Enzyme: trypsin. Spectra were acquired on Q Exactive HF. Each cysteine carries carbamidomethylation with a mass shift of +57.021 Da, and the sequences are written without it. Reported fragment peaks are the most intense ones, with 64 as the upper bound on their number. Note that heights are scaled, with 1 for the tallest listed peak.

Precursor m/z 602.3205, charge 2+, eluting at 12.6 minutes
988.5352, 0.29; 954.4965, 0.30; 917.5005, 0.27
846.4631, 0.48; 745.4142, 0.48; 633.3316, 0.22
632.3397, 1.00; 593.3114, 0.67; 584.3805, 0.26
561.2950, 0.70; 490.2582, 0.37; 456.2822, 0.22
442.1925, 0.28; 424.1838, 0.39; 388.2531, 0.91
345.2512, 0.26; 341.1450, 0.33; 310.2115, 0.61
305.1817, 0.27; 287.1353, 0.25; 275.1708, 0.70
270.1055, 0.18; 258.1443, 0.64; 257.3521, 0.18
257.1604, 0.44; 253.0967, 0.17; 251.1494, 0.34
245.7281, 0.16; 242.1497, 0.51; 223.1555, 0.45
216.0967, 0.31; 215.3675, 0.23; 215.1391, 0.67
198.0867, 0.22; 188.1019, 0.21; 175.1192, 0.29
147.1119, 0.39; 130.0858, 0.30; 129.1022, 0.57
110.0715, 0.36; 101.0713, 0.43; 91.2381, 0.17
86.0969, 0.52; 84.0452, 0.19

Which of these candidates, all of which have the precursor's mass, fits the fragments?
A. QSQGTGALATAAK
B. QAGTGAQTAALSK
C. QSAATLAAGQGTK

Selected: C, QSAATLAAGQGTK. The counts of b and y ions that match are 3 for A, 2 for B and 11 for C.

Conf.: 99%
Ions assigned: 84.05 imm(Q-NH3), 86.10 imm(L/I), 101.07 a1, 129.10 y1-H2O, 130.09 y1-NH3, 147.11 y1, 188.10 a2, 198.09 b2-H2O, 215.14 int. TL, 216.10 b2, 270.11 b3-NH3, 287.14 b3, 305.18 y3, 341.15 b4-NH3, 442.19 b5-NH3, 490.26 y5, 561.30 y6, 593.31 p-H2O(2+), 632.34 y7, 745.41 y8, 846.46 y9, 917.50 y10, 988.54 y11